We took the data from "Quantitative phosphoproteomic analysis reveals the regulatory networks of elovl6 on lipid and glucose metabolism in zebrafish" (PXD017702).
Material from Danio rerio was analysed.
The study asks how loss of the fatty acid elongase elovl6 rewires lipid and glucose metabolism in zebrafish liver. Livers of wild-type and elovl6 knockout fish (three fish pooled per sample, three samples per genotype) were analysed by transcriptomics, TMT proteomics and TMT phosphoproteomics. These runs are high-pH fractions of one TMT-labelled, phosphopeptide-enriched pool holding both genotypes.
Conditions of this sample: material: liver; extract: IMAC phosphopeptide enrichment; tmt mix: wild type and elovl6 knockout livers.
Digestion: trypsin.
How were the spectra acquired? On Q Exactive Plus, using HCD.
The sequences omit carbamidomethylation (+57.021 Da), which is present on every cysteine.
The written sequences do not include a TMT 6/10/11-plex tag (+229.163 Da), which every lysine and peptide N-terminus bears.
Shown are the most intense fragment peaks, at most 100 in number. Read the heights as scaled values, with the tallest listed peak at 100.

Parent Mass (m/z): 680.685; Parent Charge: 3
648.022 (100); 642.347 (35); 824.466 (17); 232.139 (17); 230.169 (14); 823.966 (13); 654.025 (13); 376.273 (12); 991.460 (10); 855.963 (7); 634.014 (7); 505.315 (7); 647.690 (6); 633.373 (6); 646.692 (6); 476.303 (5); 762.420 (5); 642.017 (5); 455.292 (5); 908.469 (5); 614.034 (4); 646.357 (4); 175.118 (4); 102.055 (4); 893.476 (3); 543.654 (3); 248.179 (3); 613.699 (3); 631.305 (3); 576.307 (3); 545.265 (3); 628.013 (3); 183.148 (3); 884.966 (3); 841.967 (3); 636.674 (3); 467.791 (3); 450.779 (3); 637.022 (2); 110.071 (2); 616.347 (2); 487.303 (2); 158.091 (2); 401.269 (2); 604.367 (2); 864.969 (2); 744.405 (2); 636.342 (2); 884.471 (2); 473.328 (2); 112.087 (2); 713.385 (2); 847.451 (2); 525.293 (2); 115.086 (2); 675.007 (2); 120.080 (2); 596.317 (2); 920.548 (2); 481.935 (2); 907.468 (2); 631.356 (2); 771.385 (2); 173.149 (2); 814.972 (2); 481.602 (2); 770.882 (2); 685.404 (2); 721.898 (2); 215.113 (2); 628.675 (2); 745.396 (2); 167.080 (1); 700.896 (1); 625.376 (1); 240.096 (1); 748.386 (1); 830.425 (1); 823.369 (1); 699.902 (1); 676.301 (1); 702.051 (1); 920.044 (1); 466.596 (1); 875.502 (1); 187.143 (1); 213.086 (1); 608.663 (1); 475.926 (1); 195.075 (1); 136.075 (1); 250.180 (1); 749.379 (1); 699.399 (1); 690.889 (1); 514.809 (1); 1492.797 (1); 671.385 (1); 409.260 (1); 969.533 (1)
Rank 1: LRLS(ph)NRPAFMPSEGR
Confidence in the match: 0.99
Other candidates: none in contention
Molecular formula: C82[13C]4H144N26[15N]O26PS
Monoisotopic mass: 2039.0339 Da
Bond coverage: 9 of 14
Protein match: Alpha-actinin-4 isoform X2 (actn4, A0A8M9QL95)
Precursor neutral mass: 2039.033 Da
Order not fixed by the main ion series: L1-R2, L3-S4, P7-A8, P11-E13
Peak identities: 648.02 p-H3PO4 3+; 232.14 y2; 230.17 tag ion; 991.46 y9; 855.96 b13-H3PO4 2+; 476.30 b6-H3PO4 2+; 175.12 y1; 102.06 imm(E); 893.48 b5; 631.31 y11 2+; 545.27 y5; 884.97 b14-H3PO4 2+ isotope; 158.09 y1-NH3; 884.47 b14-H3PO4 2+; 112.09 imm(R-NH3); 525.29 b6 2+; 675.01 p-NH3 3+; 120.08 imm(F); 215.11 y2-NH3; 748.39 b10 2+; 823.37 y7; 699.90 b10-H3PO4 2+ isotope; 676.30 y6; 250.18 b2 2+; 699.40 b10-H3PO4 2+